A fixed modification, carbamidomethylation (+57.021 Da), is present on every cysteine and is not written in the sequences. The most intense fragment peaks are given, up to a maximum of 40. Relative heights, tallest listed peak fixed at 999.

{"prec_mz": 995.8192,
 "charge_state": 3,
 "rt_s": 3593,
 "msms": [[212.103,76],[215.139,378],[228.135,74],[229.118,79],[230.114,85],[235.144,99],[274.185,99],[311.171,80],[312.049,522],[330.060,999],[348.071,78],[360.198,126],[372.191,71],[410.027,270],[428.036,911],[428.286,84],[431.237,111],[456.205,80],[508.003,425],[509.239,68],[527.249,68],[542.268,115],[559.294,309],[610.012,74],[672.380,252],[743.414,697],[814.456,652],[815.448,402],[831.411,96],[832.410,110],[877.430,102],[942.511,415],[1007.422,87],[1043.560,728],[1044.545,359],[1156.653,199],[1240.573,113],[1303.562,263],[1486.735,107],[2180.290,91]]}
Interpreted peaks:
360.198 y3 +ANR
431.237 y4 +A
559.294 y5 +Q
672.380 y6 +I
743.414 y7 +A
814.456 y8 +A
942.511 y9 +Q
1043.560 y10 +T
1156.653 y11 +L
215.139 b2 +TL
1303.562 b11
542.268 y5-NH3
212.103 TQ-H2O internal
230.114 TQ internal
372.191 TQAA internal
527.249 PVSGDA internal
Potential peptides: {"TLLMDEQDHGYPVSGDALTQAAIQAANR": 0.85, "none of these": 0.15}
Explained intensity: 46% | Cleavages seen: 11 of 27 | Measured neutral mass: 2984.436 Da

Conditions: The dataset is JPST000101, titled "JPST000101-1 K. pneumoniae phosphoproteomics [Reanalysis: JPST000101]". The sample material stems from Klebsiella pneumoniae. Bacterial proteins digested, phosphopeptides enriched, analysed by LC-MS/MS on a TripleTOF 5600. The sample: extract: phosphopeptide enrichment. Cleavage enzyme: trypsin. MS used: TripleTOF 5600.